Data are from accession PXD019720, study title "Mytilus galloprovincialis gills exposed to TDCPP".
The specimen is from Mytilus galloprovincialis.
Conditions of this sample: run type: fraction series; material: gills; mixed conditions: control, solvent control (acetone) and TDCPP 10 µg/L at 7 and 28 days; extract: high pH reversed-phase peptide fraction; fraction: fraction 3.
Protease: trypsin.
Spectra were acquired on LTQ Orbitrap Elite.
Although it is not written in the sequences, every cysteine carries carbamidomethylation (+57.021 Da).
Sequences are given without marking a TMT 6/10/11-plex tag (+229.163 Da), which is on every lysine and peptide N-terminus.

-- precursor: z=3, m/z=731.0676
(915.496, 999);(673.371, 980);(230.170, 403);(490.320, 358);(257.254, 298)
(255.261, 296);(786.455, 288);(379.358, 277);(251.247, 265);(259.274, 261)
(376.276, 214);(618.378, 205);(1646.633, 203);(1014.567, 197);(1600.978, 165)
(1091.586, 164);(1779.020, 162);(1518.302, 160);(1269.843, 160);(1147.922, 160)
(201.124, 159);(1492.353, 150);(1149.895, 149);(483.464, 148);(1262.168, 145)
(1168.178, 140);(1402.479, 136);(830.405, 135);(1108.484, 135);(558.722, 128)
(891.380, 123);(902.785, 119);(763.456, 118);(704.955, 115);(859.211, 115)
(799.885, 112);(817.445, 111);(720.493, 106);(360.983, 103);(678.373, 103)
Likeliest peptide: TVQDIEVETTDLQNK
Reliability: 99%
Alternative assignments: none in contention
Theoretical neutral mass: 2190.1785 Da; Matched intensity: 42%; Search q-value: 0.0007; Precursor neutral mass: 2190.181 Da
Assignments: 230.170: tag ion, 376.276: y1, 490.320: y2, 618.378: y3, 673.371: b4, 786.455: b5, 915.496: b6, 1014.567: b7